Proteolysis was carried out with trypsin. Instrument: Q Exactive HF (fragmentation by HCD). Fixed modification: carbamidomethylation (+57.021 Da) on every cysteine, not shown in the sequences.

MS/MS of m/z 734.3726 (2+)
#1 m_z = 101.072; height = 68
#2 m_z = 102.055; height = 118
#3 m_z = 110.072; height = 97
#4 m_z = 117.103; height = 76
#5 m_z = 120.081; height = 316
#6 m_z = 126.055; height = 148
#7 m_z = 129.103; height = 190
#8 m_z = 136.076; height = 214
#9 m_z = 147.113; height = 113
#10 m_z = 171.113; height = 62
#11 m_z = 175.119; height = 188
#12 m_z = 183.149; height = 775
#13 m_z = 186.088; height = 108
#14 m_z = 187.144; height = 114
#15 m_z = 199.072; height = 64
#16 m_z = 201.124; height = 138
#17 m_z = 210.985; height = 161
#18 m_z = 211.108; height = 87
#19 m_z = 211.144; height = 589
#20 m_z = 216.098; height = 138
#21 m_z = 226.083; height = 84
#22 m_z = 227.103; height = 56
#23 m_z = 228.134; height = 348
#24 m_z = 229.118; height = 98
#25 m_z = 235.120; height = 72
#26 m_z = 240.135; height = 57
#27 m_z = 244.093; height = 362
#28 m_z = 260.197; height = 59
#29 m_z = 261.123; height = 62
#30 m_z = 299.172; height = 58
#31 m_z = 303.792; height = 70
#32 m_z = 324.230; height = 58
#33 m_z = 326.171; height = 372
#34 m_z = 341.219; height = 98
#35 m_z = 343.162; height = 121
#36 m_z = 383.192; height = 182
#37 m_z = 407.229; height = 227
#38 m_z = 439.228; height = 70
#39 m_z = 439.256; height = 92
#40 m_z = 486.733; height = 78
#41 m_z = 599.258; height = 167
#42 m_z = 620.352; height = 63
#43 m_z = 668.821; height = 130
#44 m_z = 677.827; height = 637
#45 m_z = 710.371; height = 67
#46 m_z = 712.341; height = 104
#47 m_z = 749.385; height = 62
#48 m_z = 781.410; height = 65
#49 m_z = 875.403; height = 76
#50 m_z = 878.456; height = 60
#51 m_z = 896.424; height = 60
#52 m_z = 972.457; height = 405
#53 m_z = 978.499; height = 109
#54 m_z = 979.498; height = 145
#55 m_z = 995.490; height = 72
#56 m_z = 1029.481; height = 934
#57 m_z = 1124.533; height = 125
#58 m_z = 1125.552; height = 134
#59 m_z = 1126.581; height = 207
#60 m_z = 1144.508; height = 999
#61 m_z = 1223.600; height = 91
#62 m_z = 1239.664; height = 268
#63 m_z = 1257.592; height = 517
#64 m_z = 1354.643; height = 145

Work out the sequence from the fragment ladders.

The neutral mass calculated from the precursor m/z 734.3726 and charge 2+ is 1466.731 Da.

y ions in order from the C-terminus, measured from water plus a proton (19.018):
y1 175.119: +156.101 = R
y3 439.228: +264.109 = possibly T + Y
y4 599.258: +160.030 = C(+57.02)
y5 712.341: +113.083 = L/I
y6 875.403: +163.062 = Y
y7 972.457: +97.054 = P
y8 1029.481: +57.024 = G
y9 1144.508: +115.027 = D
y10 1257.592: +113.084 = L/I
y11 1354.643: +97.051 = P
Remainder from the last y ion to MH+: 113.09 = L/I

The b-ion series, read from the N-terminus, with a start of 1.007 (one proton):
b2 211.144: +210.137 = possibly L/I + P
b3 324.230: +113.086 = L/I
b4 439.256: +115.026 = D

Together the steps give LPLDGPYLC<gap 264.109>R, with each open stretch written as its mass. Leu and Ile weigh the same, so both are written L.

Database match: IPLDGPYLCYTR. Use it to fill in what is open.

264.109 Da is YT, whose residues add up to 264.111.
Peptide mass: 1466.723 Da (calculated).

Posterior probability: 0.99
Fragment ions: 1144.51 y(9), 1029.48 y(8), 183.15 a(2), 677.83 y(11)^2+, 211.14 b(2), 1257.59 y(10), 972.46 y(7), 326.17 PLD internal, 136.08 imm Y, 175.12 y(1), 383.19 PLDG internal, 599.26 y(4), 1354.64 y(11), 201.12 LD-28 internal, 668.82 y(11)-18^2+, 712.34 y(5), 229.12 LD internal, 439.26 b(4), 486.73 y(7)^2+, 875.40 y(6), 439.23 y(3), 261.12 PY internal, 324.23 b(3)